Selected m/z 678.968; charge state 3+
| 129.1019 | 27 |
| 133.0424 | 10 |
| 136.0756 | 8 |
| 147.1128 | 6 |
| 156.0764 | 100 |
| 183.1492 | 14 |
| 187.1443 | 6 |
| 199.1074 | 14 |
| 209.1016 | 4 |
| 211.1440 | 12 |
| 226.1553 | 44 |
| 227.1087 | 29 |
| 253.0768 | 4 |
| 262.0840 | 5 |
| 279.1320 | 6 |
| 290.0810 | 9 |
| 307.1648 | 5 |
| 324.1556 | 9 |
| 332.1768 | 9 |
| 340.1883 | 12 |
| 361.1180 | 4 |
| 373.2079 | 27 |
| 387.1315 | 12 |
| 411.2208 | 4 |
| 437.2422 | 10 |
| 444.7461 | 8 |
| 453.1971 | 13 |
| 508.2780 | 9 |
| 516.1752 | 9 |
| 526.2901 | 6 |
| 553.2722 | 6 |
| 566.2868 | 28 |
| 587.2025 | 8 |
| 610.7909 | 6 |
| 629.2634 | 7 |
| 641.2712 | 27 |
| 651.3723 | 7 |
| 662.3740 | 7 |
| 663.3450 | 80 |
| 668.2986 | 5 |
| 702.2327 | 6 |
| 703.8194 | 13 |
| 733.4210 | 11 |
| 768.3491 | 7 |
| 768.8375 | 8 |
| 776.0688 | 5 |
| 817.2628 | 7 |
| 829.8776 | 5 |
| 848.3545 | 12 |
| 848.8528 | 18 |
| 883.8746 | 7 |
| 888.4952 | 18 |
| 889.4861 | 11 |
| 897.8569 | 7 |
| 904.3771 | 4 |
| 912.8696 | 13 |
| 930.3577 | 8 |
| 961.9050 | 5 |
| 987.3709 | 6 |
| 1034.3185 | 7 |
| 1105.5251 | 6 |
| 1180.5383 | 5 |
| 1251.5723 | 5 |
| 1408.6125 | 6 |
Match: LPEC[Carbamidomethyl]EADDGC[Carbamidomethyl]PKPPEIAH
Reliability: high, 99%
Alternative assignments: nothing close
Chemical formula: C85H131N23O31S2
Monoisotopic mass: 2033.8823 Da
Backbone bonds with an ion: 14 of 17
Source protein: Haptoglobin (HP, P00738)
Protein positions: 83-100
Species: Homo sapiens
Measured neutral mass: 2033.882 Da
Specificity: one end was not made by the enzyme
Annotated peaks:
| 129.1019 | 27 | = ?
| 133.0424 | 10 | = imm. C(cam)
| 136.0756 | 8 | = ?
| 147.1128 | 6 | = ?
| 156.0764 | 100 | = y1
| 183.1492 | 14 | = a2
| 187.1443 | 6 | = ?
| 199.1074 | 14 | = ?
| 209.1016 | 4 | = y2-H2O
| 211.1440 | 12 | = b2
| 226.1553 | 44 | = PK internal
| 227.1087 | 29 | = ?
| 253.0768 | 4 | = ?
| 262.0840 | 5 | = EC[Carbamidomethyl]-CO internal
| 279.1320 | 6 | = ?
| 290.0810 | 9 | = EC[Carbamidomethyl] internal
| 307.1648 | 5 | = ?
| 324.1556 | 9 | = PPE internal
| 332.1768 | 9 | = y6++
| 340.1883 | 12 | = b3
| 361.1180 | 4 | = C[Carbamidomethyl]EA internal
| 373.2079 | 27 | = ?
| 387.1315 | 12 | = PEC[Carbamidomethyl] internal
| 411.2208 | 4 | = PEIA internal
| 437.2422 | 10 | = PPEI internal
| 444.7461 | 8 | = y8++
| 453.1971 | 13 | = ?
| 508.2780 | 9 | = PPEIA internal
| 516.1752 | 9 | = PEC[Carbamidomethyl]E internal
| 526.2901 | 6 | = ?
| 553.2722 | 6 | = y10++
| 566.2868 | 28 | = y5
| 587.2025 | 8 | = ?
| 610.7909 | 6 | = y11++
| 629.2634 | 7 | = b5
| 641.2712 | 27 | = y17+++
| 651.3723 | 7 | = ?
| 662.3740 | 7 | = ?
| 663.3450 | 80 | = y6
| 668.2986 | 5 | = y12++
| 702.2327 | 6 | = ?
| 703.8194 | 13 | = y13++
| 733.4210 | 11 | = ?
| 768.3491 | 7 | = y14++
| 768.8375 | 8 | = ?
| 776.0688 | 5 | = ?
| 817.2628 | 7 | = ?
| 829.8776 | 5 | = ?
| 848.3545 | 12 | = b15++
| 848.8528 | 18 | = b15++ M+1
| 883.8746 | 7 | = ?
| 888.4952 | 18 | = y8
| 889.4861 | 11 | = ?
| 897.8569 | 7 | = ?
| 904.3771 | 4 | = y16-NH3++
| 912.8696 | 13 | = y16++
| 930.3577 | 8 | = b8
| 961.9050 | 5 | = ?
| 987.3709 | 6 | = b9
| 1034.3185 | 7 | = ?
| 1105.5251 | 6 | = y10
| 1180.5383 | 5 | = ?
| 1251.5723 | 5 | = ?
| 1408.6125 | 6 | = ?

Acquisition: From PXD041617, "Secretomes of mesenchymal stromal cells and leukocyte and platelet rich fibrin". Source organism: Homo sapiens. Conditions of this sample: material: L-PRF conditioned medium; extract: conditioned medium, 3 kDa ultrafiltration. Proteins were digested with trypsin. The mass spectrometer used was LTQ Orbitrap Elite, with HCD as the fragmentation method.